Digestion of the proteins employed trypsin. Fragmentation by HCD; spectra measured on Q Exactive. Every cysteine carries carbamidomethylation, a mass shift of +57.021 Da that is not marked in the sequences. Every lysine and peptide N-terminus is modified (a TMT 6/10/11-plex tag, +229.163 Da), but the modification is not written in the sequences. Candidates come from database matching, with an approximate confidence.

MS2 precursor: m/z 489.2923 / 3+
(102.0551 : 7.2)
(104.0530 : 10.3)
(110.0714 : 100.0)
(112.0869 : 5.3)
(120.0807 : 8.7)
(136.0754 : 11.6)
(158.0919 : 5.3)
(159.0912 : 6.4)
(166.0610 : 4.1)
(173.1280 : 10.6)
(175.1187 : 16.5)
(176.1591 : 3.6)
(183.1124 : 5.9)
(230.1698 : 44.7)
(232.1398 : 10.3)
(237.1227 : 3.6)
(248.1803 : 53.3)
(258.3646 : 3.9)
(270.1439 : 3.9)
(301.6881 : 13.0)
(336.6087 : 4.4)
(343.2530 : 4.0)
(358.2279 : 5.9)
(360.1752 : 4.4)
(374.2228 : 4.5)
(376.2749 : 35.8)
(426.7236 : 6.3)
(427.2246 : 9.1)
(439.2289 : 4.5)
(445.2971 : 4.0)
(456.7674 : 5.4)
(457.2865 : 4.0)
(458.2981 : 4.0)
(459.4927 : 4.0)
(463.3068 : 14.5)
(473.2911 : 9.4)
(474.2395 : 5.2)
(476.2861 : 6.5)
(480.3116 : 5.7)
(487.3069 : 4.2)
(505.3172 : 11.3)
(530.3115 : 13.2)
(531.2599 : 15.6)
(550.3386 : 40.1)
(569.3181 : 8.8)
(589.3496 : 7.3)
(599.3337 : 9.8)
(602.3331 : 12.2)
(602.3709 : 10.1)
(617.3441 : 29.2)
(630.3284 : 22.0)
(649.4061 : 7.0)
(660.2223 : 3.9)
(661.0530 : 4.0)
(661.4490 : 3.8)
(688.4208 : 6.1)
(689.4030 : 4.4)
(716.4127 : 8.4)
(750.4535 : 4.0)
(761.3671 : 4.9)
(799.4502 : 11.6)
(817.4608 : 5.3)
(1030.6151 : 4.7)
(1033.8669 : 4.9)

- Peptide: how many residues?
  Its length is 11 residues.

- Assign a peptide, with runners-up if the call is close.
  GSVGSVTVSSK
Match confidence: very high, 99%
Alternatives: none close

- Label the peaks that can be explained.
  230.1698: whole tag
374.2228: b2
376.2749: y1
445.2971: a3
463.3068: y2
473.2911: b3
530.3115: b4
550.3386: y3
589.3496: a5
599.3337: b5-H2O
617.3441: b5
649.4061: y4
688.4208: a6
716.4127: b6
750.4535: y5
799.4502: b7-H2O
817.4608: b7

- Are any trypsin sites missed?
  No, none.

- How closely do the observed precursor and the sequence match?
  Computed m/z 489.2924, giving -0.2 ppm error.

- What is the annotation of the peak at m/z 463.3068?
  For m/z 463.3068, the assignment is y2: the last 2 residues (SK), charge 1+.